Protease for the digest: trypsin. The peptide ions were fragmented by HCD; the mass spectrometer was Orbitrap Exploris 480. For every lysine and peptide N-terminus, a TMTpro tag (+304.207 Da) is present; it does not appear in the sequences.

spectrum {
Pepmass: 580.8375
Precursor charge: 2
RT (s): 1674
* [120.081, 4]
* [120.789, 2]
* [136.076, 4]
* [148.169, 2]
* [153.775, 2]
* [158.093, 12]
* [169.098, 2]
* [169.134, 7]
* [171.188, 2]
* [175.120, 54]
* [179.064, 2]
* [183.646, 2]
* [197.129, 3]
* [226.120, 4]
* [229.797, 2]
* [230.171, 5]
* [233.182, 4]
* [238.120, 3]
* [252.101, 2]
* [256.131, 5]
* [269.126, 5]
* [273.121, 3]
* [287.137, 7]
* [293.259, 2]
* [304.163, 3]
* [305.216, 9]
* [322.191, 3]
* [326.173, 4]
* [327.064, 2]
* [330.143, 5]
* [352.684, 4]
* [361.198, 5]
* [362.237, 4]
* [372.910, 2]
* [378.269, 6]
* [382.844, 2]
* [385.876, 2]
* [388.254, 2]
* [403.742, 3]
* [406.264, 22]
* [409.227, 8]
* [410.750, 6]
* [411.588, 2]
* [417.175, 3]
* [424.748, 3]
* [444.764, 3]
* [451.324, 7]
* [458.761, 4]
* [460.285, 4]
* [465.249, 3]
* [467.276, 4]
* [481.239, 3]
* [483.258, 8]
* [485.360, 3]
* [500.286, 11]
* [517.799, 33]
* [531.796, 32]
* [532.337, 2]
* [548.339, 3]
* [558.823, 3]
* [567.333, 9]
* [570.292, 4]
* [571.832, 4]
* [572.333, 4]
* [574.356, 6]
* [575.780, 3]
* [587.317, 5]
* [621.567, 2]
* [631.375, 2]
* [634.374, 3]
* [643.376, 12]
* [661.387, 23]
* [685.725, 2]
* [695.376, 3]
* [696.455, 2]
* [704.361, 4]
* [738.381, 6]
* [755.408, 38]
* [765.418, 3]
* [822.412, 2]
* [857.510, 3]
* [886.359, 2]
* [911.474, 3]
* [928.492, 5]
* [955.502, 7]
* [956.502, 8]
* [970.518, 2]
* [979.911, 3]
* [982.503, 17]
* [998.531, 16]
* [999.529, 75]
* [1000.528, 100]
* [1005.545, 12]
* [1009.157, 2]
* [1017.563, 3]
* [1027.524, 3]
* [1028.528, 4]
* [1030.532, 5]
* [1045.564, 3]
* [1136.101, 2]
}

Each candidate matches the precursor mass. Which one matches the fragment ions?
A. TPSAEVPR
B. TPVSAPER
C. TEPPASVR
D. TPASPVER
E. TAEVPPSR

Result: D, TPASPVER.

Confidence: 98%
Identified fragments:
mz,ion
158.093,y1-NH3
175.120,y1
238.120,internal-PAS-H2O
256.131,internal-PAS
287.137,y2-NH3
304.163,y2
305.216,tag ion
326.173,internal-PVE
378.269,a1
406.264,b1
483.258,y4-NH3
500.286,y4
570.292,y5-NH3
571.832,p-H2O++
572.333,p-H2O++ isotope
574.356,b3
587.317,y5
643.376,b4-H2O
661.387,b4
738.381,y7-NH3
755.408,y7
857.510,b6